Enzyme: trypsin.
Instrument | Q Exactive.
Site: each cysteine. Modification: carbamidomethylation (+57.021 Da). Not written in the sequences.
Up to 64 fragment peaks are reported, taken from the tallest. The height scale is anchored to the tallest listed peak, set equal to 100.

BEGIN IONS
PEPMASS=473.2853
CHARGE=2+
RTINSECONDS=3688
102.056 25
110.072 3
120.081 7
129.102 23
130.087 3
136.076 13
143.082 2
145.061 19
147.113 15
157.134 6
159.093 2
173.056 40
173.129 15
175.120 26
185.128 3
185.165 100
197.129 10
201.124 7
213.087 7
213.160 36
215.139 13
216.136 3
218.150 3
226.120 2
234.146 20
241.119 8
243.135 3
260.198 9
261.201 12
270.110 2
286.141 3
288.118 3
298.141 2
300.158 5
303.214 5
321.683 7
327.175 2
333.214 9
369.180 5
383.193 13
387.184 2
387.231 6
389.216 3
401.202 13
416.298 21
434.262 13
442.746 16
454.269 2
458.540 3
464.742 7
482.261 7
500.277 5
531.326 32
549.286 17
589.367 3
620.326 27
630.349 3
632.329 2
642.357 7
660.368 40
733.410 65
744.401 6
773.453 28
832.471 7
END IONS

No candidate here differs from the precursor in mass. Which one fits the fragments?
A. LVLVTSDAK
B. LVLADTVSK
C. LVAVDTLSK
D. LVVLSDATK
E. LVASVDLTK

B

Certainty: 0.99
Assigned peaks:
| m/z | ion |
|---|---|
| 147.113 | y1 |
| 234.146 | y2 |
| 333.214 | y3 |
| 434.262 | y4 |
| 549.286 | y5 |
| 620.326 | y6 |
| 733.410 | y7 |
| 832.471 | y8 |
| 213.160 | b2 |
| 129.102 | y1-H2O |
| 130.087 | y1-NH3 |
| 216.136 | y2-H2O |
| 185.165 | a2 |
| 270.110 | internal ADT-H2O |
| 288.118 | internal ADT |
| 300.158 | internal LAD |
| 401.202 | internal LADT |